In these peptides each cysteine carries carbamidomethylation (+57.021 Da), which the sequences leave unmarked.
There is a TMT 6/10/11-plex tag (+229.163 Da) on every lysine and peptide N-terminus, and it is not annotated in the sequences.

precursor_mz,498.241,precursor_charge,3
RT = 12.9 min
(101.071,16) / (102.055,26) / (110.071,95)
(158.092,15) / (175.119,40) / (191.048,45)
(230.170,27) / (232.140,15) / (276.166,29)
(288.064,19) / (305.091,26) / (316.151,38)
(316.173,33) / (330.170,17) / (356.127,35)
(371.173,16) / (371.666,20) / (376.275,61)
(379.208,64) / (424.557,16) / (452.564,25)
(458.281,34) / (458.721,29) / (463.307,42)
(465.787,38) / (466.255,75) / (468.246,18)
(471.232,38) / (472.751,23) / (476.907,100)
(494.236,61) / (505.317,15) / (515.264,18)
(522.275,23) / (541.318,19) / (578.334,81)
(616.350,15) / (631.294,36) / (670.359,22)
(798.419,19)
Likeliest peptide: VEM[Oxidation]EQHDFGR
ID confidence: 99%
Modified residues: oxidation on M3 | Formula: C60[13C]4H98N17[15N]O21S | Calculated mass: 1491.6979 Da | Intensity explained: 48% | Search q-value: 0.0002 | Source protein: AarF/ABC1/UbiB kinase family protein (DQK91_09495, A0A6P1ZI11) | Position in protein: 483-492 | Protein's organism: Oceanidesulfovibrio marinus
Ions assigned: Q immonium (101.071), E immonium (102.055), H immonium (110.071), y1-NH3 (158.092), y1 (175.119), whole tag (230.170), y2 (232.140), y5^2+ (316.151), y6-H2O^2+ (371.173), y6-NH3^2+ (371.666), y3 (379.208), b2 (458.281), prec-CH4SO^3+ (476.907), y4 (494.236), b3-CH4SO (541.318), y5 (631.294), b4-CH4SO (670.359), b5-CH4SO (798.419)

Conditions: Material from Oceanidesulfovibrio marinus was analysed. The sample: run type: fraction series; strain: CS1; material: cells. Proteolysis: trypsin. Instrument used: Q Exactive Plus. Fragmentation used: HCD.